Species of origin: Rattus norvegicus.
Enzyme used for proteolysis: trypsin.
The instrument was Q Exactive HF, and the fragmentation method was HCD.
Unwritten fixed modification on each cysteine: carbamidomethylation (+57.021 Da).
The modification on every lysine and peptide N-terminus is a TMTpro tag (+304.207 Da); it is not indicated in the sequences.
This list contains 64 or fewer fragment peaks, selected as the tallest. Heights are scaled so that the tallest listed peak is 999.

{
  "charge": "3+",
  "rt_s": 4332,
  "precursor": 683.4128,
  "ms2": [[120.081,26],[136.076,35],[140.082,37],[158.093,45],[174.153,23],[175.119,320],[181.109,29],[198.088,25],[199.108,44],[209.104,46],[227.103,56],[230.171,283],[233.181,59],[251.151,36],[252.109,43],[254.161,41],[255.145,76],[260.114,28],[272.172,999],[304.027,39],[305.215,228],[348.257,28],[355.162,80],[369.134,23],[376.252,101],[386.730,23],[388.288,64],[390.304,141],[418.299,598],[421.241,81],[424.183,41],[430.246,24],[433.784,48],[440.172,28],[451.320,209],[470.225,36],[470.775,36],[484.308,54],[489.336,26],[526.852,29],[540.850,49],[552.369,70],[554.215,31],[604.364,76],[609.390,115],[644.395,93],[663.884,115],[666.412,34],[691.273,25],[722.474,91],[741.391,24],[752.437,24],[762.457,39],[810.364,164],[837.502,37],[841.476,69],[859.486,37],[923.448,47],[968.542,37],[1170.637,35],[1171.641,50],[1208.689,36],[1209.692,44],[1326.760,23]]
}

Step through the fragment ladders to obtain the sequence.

Precursor neutral mass is 2047.217 Da (m/z 683.4128, charge state 3+).

y series, read from the C-terminus, beginning at water plus a proton (19.018):
y1 451.320: +432.302 = K(+304.21)
y2 552.369: +101.049 = T
y3 609.390: +57.021 = G
y4 722.474: +113.084 = L/I
y5 837.502: +115.028 = D
y6 968.542: +131.040 = M
Mass difference, last y ion to MH+: 1079.68 = a gap that this step does not resolve

Partial sequence: [1079.68 Da]MDLGTK. L is written for L/I.

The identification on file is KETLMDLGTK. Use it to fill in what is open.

1079.68: [+304.2071]-K[+304.2071]ETL, 1079.684 by calculation
Peptide mass: 2047.217 Da (calculated).

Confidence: 0.99
Fragment annotation: [(305.22, "intact tag"), (451.32, "y1"), (609.39, "y3"), (663.88, "b6²⁺"), (722.47, "y4"), (552.37, "y2"), (484.31, "b3²⁺"), (540.85, "b4²⁺"), (433.78, "b2²⁺"), (968.54, "y6"), (837.50, "y5"), (1326.76, "b6")]